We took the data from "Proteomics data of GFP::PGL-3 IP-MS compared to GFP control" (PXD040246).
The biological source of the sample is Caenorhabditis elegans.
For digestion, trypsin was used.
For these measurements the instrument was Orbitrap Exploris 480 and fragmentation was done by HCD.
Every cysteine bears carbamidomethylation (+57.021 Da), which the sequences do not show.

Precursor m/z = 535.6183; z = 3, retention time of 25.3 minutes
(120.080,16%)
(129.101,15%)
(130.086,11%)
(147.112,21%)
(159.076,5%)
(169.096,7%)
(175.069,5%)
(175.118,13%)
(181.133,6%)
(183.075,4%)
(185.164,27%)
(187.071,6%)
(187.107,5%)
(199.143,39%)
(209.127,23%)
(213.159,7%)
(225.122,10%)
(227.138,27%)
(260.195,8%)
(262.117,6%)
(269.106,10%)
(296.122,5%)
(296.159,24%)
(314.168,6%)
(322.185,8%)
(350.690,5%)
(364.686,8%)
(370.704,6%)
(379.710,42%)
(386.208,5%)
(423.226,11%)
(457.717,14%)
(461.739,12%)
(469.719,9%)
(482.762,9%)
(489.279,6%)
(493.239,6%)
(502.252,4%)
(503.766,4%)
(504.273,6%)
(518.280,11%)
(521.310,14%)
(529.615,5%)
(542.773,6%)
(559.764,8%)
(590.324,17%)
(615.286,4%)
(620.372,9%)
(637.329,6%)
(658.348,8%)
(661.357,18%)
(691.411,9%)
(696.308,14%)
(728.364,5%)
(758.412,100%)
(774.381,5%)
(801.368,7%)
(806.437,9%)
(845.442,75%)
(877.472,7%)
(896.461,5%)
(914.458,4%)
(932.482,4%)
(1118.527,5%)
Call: RKEQGEADAVFNIK [0.99]
Chemical formula: C69H113N21O23
Bond coverage: 8 of 13
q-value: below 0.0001
Taxon: Caenorhabditis elegans
Neutral mass: 1603.833 Da
Annotation:
ion	m/z
Imm-F	120.080
y1-H2O	129.101
y1-NH3	130.086
y1	147.112
y2	260.195
b6(2+)	364.686
b8(2+)	457.717
b9(2+)	493.239
y9(2+)	503.766
y4-NH3	504.273
y4	521.310
parent-H2O(3+)	529.615
b10(2+)	542.773
y5	620.372
y6	691.411
b6	728.364
y7	806.437
y8	877.472